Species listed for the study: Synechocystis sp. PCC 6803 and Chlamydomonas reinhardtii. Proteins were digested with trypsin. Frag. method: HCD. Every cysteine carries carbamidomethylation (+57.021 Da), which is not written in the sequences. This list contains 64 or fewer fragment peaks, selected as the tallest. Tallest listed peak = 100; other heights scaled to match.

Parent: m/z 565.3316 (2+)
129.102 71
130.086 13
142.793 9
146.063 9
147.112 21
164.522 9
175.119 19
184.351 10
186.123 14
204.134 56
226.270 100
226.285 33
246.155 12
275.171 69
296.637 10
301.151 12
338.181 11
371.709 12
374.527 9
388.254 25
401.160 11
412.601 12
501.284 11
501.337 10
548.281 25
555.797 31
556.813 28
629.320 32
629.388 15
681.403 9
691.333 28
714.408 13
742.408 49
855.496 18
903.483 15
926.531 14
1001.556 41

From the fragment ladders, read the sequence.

Taking the precursor at m/z 565.3316 with its charge of 2+, we get a neutral mass of 1128.649 Da.

y-ion ladder, read starting at the C-terminus, from H2O plus a proton (19.018):
y1 147.112: +128.094 = K
y2 204.134: +57.022 = G
y3 275.171: +71.037 = A
y4 388.254: +113.083 = L/I
y5 501.337: +113.083 = L/I
y ion 1001.556: +500.219 = an unread stretch
Last y ion to MH+: 128.10 = K

Reading the b ions from the N-terminus, with a proton (1.007) as the start:
b2 186.123: +185.116 = a gap that fits G + K (order open)
b3 301.151: +115.028 = D
b ion 629.320: +328.169 = an unread stretch
b ion 742.408: +113.088 = L/I
b ion 855.496: +113.088 = L/I
b ion 926.531: +71.035 = A
Delta (MH+ - H2O - last b): 185.11 = a gap that fits G + K (order open)

The complement of y 1001.556 lies 57.02 from b 186.123: G

Sequence with mass gaps: KGD<gap 328.169>LLAGK. L = Leu or Ile.

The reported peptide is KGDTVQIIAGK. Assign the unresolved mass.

Gap 328.169 -> TVQ (328.175)
Total: 1128.650 Da calculated, 1128.649 Da from the precursor.

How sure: 0.99
Explained peaks:
y1-18	129.102
y1-17	130.086
y1	147.112
b2	186.123
y2	204.134
y3	275.171
b3	301.151
b7^2	371.709
y4	388.254
y10^2	501.284
y5	501.337
p-17^2	556.813
b6	629.320
a7	714.408
b7	742.408
b8	855.496
b9	926.531
y10	1001.556